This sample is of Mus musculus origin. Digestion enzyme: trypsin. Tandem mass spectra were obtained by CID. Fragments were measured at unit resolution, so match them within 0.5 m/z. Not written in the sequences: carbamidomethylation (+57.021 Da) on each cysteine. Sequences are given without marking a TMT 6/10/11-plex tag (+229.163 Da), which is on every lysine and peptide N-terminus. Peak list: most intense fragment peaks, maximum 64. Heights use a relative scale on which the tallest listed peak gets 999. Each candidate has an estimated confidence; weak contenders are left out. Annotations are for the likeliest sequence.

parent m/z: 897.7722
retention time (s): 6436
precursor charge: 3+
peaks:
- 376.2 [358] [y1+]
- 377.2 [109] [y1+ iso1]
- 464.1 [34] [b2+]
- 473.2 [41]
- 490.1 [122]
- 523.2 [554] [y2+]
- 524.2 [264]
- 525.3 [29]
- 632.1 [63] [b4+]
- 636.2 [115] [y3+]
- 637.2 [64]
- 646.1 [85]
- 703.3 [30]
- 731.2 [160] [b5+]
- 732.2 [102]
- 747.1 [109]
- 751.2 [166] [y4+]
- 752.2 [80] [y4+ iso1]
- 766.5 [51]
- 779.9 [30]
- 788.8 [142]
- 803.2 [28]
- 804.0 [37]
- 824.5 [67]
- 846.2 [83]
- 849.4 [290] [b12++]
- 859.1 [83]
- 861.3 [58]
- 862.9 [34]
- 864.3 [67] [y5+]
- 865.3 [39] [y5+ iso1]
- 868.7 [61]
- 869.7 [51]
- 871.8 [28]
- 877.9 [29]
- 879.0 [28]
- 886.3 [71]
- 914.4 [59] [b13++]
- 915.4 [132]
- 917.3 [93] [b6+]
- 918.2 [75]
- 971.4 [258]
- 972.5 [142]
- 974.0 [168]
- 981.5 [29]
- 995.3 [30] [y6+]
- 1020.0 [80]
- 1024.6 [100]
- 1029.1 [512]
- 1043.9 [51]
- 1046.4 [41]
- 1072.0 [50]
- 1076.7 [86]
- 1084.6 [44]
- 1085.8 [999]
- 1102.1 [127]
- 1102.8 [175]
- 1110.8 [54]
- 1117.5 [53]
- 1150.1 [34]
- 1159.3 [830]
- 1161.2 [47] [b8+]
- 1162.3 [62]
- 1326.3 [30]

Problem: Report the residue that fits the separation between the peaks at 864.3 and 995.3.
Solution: Spacing 131.0 -> methionine (M), residue mass 131.0.

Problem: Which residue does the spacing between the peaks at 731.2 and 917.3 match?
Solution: The difference is 186.1, which corresponds to tryptophan (W), residue mass 186.1.

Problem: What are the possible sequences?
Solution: FSPAVWDETCNCMLDIFK
Reliability: 0.99
Other possibilities: -